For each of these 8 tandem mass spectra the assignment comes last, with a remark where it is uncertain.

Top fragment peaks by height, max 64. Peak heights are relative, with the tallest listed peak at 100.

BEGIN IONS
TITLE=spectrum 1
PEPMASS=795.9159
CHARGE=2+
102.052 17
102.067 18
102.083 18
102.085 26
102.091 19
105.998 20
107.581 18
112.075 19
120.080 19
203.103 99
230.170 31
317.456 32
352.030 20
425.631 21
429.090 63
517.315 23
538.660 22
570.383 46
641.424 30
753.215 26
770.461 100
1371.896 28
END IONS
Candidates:
1. (tmt)-LNLAEFLNEDPS (probable, 90%)
Elemental formula: C68[13C]4H112N15[15N]O24
Error: +2.0 ppm
Cleavages seen: 4 of 11
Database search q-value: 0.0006
From protein: Non-SMC condensin I complex, subunit G (Ncapg, D3ZD72)
Residues whose order the peaks leave open: L1-L3, F6-D10, P11-S12
Peaks accounted for: 120.080 -> imm. F, 203.103 -> y2, 230.170 -> intact tag, 570.383 -> b3, 641.424 -> b4, 770.461 -> b5

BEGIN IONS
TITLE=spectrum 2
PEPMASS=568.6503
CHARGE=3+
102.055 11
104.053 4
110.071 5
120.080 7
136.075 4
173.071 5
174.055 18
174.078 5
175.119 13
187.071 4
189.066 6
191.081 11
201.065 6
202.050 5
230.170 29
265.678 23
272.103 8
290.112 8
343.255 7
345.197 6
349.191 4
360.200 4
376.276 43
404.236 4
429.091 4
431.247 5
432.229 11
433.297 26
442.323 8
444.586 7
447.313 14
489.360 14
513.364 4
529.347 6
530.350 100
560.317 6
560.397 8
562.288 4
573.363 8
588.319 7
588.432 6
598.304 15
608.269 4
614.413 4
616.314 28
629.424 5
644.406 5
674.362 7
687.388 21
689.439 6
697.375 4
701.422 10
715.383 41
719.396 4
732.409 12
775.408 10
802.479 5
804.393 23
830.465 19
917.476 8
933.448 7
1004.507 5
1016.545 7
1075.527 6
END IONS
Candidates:
1. (tmt)-LVMAGEVTNSLGQR (probable, 90%)
Elemental formula: C69[13C]4H127N20[15N]O23S
Error: +3.0 ppm
Cleavages seen: 11 of 13
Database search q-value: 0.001
From protein: DNA (cytosine-5)-methyltransferase 1 (Dnmt1, Q9Z330)
Residues whose order the peaks leave open: S10-L11, G12-Q13
Peaks accounted for: 102.055 -> imm. E, 104.053 -> imm. M, 175.119 -> y1, 230.170 -> intact tag, 343.255 -> b1, 360.200 -> y3, 442.323 -> b2, 560.317 -> y5, 573.363 -> b3, 644.406 -> b4, 674.362 -> y6, 701.422 -> b5, 775.408 -> y7, 830.465 -> b6

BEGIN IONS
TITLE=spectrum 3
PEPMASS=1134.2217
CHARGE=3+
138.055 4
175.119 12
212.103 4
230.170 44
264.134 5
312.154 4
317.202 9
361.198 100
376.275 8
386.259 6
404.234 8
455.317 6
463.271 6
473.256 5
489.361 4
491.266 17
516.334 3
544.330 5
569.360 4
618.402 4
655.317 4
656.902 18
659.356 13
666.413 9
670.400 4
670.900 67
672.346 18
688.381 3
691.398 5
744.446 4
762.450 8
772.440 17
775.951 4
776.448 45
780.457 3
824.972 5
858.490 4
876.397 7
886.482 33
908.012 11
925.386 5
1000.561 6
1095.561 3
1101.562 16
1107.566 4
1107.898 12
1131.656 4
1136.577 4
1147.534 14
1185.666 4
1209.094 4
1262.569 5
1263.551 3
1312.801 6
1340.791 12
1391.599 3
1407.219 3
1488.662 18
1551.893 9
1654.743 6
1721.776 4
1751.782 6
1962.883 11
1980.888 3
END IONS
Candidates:
1. (tmt)-SSSPALNPK(tmt)PNPPS(ph)PEDTASSEPVDWR (secure, 99%)
Elemental formula: C139[13C]8H229N36[15N]2O52P
Error: +1.3 ppm
Cleavages seen: 16 of 26
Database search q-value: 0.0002
From protein: Similar to human chromosome 6 open reading frame 132 (C9h6orf132, A0A8I6A9H1)
Residues whose order the peaks leave open: P4-A5, P8-K9, P10-N11, P13-S14, T18-E22, P23-D25
Peaks accounted for: 175.119 -> y1, 212.103 -> int NP, 230.170 -> intact tag, 312.154 -> int PVD, 317.202 -> b1, 361.198 -> y2, 404.234 -> b2, 455.317 -> int PK(tmt), 463.271 -> a3, 473.256 -> b3-H2O, 491.266 -> b3, 569.360 -> int NPK(tmt), 655.317 -> y5-NH3, 659.356 -> b5, 666.413 -> int NPK(tmt)P, 670.900 -> b9(2+), 672.346 -> y5, 744.446 -> a6, 772.440 -> b6, 776.448 -> b11(2+), 824.972 -> b12(2+), 858.490 -> a7, 876.397 -> y16-H3PO4(2+), 886.482 -> b7, 908.012 -> b14-H3PO4(2+), 925.386 -> y16(2+), 1101.562 -> precursor-H3PO4(3+), 1147.534 -> y10, 1209.094 -> y20-H3PO4(2+), 1262.569 -> y11, 1312.801 -> a9, 1340.791 -> b9, 1391.599 -> y12, 1488.662 -> y13, 1551.893 -> b11, 1654.743 -> y15-H3PO4, 1751.782 -> y16-H3PO4, 1962.883 -> y18-H3PO4

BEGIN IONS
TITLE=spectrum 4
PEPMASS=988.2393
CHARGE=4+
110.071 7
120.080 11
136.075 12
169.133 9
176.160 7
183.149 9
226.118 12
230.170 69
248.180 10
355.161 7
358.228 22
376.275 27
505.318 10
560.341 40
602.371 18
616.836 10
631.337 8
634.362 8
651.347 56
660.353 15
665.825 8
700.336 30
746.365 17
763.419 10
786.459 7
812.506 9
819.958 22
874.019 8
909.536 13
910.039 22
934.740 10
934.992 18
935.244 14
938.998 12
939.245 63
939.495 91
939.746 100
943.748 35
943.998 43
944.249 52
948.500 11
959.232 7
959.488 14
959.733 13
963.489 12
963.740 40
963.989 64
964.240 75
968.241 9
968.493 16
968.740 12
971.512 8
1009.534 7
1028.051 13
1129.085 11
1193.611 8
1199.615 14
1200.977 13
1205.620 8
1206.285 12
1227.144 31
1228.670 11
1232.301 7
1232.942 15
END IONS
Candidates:
1. (tmt)-QGFS(ph)DK(tmt)ES(ph)PVSDLTSDLYQDK(tmt)QEEK(tmt) (secure, 98%)
Elemental formula: C154[13C]16H271N35[15N]4O63P2
Error: +4.7 ppm
Cleavages seen: 12 of 24
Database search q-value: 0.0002
From protein: Microtubule-associated protein 1B (Map1b, P15205)
Residues whose order the peaks leave open: G2-E7, P9-V10, S11-D12, T14-D16, Y18-D20, K21-Q22
Peaks accounted for: 120.080 -> imm. F, 136.075 -> imm. Y, 230.170 -> intact tag, 358.228 -> b1, 376.275 -> y1, 505.318 -> y2, 560.341 -> y5(2+), 616.836 -> b7-H3PO4(2+), 631.337 -> b4-H3PO4, 634.362 -> y3, 665.825 -> b7(2+), 700.336 -> b8-H3PO4(2+), 746.365 -> b5-H3PO4, 763.419 -> y8(2+), 819.958 -> y9(2+), 963.740 -> precursor-H3PO4(4+), 963.989 -> precursor-H3PO4(4+)+i, 964.240 -> precursor-H3PO4(4+)+2i, 971.512 -> y12(2+), 1028.051 -> y13(2+), 1129.085 -> y15(2+), 1227.144 -> y17(2+)

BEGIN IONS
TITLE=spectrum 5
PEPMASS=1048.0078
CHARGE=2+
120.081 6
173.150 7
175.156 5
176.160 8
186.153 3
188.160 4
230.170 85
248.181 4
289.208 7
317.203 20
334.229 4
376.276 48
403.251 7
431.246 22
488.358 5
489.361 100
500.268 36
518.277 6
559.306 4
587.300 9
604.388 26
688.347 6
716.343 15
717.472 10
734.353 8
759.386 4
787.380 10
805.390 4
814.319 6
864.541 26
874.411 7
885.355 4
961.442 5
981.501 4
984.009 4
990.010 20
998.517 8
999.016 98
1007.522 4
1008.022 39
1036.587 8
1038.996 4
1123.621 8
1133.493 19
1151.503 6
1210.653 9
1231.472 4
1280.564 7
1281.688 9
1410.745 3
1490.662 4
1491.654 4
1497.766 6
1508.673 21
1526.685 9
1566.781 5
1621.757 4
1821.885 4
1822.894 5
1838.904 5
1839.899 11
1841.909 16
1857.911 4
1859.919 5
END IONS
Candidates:
1. (tmt)-SNS(ph)SEASSGDFLDLK(tmt) (uncertain, 60%)
2. (tmt)-SNSS(ph)EASSGDFLDLK(tmt) (outside chance, 35%)
From protein: Jupiter microtubule associated homolog 1 (Jpt1, Q6AXU6)
Peaks accounted for under the best match: 120.081 -> imm. F, 230.170 -> intact tag, 289.208 -> a1, 317.203 -> b1, 376.276 -> y1, 403.251 -> a2, 431.246 -> b2, 489.361 -> y2, 500.268 -> b3-H3PO4, 587.300 -> b4-H3PO4, 604.388 -> y3, 716.343 -> b5-H3PO4, 717.472 -> y4, 787.380 -> b6-H3PO4, 814.319 -> b5, 864.541 -> y5, 874.411 -> b7-H3PO4, 885.355 -> b6, 961.442 -> b8-H3PO4, 999.016 -> precursor-H3PO4(2+), 1036.587 -> y7, 1038.996 -> precursor-H2O(2+), 1123.621 -> y8, 1133.493 -> b10-H3PO4, 1210.653 -> y9, 1231.472 -> b10, 1280.564 -> b11-H3PO4, 1281.688 -> y10, 1410.745 -> y11, 1497.766 -> y12, 1508.673 -> b13-H3PO4, 1566.781 -> y13-H3PO4, 1621.757 -> b14-H3PO4

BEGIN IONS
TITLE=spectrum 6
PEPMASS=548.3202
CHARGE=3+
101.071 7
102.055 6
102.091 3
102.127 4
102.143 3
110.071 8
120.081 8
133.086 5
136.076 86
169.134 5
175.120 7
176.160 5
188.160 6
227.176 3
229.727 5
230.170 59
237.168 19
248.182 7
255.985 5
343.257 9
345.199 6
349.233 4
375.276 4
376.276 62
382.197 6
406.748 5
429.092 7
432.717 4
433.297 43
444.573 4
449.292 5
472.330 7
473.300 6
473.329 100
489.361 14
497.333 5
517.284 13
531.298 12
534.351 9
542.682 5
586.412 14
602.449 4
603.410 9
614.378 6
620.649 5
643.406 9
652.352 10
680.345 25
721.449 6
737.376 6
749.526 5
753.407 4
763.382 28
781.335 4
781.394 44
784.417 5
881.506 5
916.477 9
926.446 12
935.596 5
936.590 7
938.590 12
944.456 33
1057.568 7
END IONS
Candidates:
1. (tmt)-ETGYTYILPK(tmt) (secure, 99%)
Elemental formula: C72[13C]8H125N13[15N]2O21
Error: +0.3 ppm
Cleavages seen: 7 of 9
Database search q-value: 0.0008
From protein: Pre-mRNA-processing-splicing factor 8 (Prpf8, G3V6H2)
Residues whose order the peaks leave open: E1-G3
Peaks accounted for: 102.055 -> imm. E, 136.076 -> imm. Y, 227.176 -> int IL, 230.170 -> intact tag, 237.168 -> y2(2+), 376.276 -> y1, 473.300 -> y6-H2O(2+), 473.329 -> y2, 517.284 -> b3, 586.412 -> y3, 652.352 -> a4, 680.345 -> b4, 763.382 -> b5-H2O, 781.394 -> b5, 926.446 -> b6-H2O, 944.456 -> b6

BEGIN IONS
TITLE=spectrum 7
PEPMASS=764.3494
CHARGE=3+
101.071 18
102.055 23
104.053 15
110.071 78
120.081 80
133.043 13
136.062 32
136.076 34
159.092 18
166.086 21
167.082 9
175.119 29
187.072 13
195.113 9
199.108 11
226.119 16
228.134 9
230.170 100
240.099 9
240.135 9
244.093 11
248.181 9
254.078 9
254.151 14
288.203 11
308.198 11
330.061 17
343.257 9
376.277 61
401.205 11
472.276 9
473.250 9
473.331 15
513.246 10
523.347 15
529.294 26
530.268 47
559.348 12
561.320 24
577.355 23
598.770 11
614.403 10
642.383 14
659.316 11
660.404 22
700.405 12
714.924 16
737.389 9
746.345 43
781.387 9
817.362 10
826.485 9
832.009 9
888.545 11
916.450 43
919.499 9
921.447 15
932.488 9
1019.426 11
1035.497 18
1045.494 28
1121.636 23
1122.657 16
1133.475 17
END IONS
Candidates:
1. (tmt)-FSLC(cam)S(ph)DNLEGISEGPSNR (secure, 98%)
Elemental formula: C89[13C]4H149N25[15N]O37PS
Error: +5.4 ppm
Cleavages seen: 11 of 17
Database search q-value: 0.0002
From protein: GTPase activating protein and VPS9 domains 1 (Gapvd1, A0A8I5Y674)
Residues whose order the peaks leave open: F1-L3, S5-D6, G10-I11, P15-N17
Peaks accounted for: 102.055 -> imm. E, 120.081 -> imm. F, 133.043 -> imm. C(cam), 175.119 -> y1, 230.170 -> intact tag, 473.250 -> y4, 513.246 -> y5-NH3, 530.268 -> y5, 559.348 -> b3-H2O, 577.355 -> b3, 659.316 -> y6, 737.389 -> b4, 746.345 -> y7, 916.450 -> y9, 921.447 -> b6-H3PO4, 1019.426 -> b6, 1045.494 -> y10, 1133.475 -> b7

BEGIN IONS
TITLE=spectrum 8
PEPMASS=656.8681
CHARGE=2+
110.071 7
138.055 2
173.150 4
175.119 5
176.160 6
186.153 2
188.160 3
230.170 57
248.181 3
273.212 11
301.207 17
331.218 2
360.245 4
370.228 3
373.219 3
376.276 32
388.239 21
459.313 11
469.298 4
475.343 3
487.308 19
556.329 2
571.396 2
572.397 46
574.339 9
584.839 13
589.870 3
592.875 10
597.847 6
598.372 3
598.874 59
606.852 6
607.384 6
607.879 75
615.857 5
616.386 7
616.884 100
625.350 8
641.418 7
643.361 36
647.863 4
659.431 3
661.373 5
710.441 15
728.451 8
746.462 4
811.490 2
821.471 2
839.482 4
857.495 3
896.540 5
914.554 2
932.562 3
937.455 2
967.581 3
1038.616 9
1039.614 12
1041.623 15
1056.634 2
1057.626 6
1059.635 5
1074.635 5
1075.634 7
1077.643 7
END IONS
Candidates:
1. (tmt)-ASVSS(ph)PVK(tmt) (probable, 95%)
Elemental formula: C49[13C]8H100N11[15N]2O19P
Error: +0.9 ppm
Cleavages seen: 7 of 7
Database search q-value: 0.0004
Residues whose order the peaks leave open: none
Peaks accounted for: 230.170 -> intact tag, 273.212 -> a1, 301.207 -> b1, 360.245 -> a2, 370.228 -> b2-H2O, 376.276 -> y1, 388.239 -> b2, 459.313 -> a3, 469.298 -> b3-H2O, 475.343 -> y2, 487.308 -> b3, 556.329 -> b4-H2O, 572.397 -> y3, 574.339 -> b4, 607.879 -> precursor-H3PO4(2+), 641.418 -> y4-H3PO4, 643.361 -> b5-H3PO4, 647.863 -> precursor-H2O(2+), 728.451 -> y5-H3PO4, 839.482 -> b7-H3PO4, 914.554 -> y7-H3PO4, 937.455 -> b7

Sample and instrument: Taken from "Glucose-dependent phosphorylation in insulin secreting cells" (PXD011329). The biological source of the sample is Rattus norvegicus. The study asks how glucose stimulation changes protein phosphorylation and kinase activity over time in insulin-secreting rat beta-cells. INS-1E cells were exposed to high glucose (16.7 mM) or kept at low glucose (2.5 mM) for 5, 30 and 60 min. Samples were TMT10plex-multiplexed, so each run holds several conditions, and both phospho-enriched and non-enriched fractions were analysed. Proteins were subjected to digestion with trypsin. Acquisition instrument: LTQ Orbitrap Elite.